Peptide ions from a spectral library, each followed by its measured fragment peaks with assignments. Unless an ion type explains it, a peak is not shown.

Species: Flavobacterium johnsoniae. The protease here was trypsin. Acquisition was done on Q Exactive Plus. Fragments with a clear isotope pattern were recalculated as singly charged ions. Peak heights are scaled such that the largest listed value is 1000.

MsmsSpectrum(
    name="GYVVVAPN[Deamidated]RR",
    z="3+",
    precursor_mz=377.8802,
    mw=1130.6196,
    msms=[(136.08,1000,"imm. Y"),(193.10,740,"a2"),(357.21,407,"y6++"),(175.12,401,"y1"),(456.27,366,"y8++"),(272.15,301,"y4++"),(221.09,293,"b2"),(406.74,198,"y7++")]
)
P(correct): 95%